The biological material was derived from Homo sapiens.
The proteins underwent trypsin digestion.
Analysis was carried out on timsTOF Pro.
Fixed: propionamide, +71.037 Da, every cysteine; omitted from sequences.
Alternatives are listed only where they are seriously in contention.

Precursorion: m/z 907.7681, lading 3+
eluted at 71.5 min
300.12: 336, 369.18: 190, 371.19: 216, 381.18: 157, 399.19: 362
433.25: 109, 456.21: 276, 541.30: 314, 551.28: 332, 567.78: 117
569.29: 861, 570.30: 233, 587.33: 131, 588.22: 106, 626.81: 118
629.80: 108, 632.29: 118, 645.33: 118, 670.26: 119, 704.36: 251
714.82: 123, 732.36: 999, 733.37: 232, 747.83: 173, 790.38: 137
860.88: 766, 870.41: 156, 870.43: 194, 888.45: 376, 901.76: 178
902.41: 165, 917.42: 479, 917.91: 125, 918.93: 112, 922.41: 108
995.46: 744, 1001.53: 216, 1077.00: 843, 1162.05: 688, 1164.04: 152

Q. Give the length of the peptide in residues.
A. It contains 25 residues.

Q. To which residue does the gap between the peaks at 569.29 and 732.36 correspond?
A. Measured gap 163.07 versus residue mass 163.06: a match to tyrosine (Y).

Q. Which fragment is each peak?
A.
ion	m/z
b7	732.36
b6	569.29
y19++	1077.00
y15++	860.88
y18++	995.46
y21++	1162.05
y16++	917.42
b9	888.45
b4	399.19
b3	300.12
b6-H2O	551.28
a6	541.30
b5	456.21
a7	704.36
y7	733.37
b10	1001.53
a4	371.19
y8	870.43
internal PDVG	369.18
prec-H2O+++	901.76
y13++	747.83
y11++	632.29
y10++	567.78
internal VGLY	433.25

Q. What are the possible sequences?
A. SPDVGLYGVIPECGETYHSDLAEAK
How sure: almost certain

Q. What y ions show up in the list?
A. y7, y8, y10, y11, y13, y15, y16, y18, y19 and y21.

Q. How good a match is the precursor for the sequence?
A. The error is +6.8 ppm, given a calculated m/z of 907.7619.

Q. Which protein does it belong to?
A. Ras GTPase-activating-like protein IQGAP1 (IQGAP1, P46940), residues 648 to 672.

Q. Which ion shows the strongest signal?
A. That's b7 at m/z 732.36, in other words the first 7 residues (SPDVGLY), charge 1+.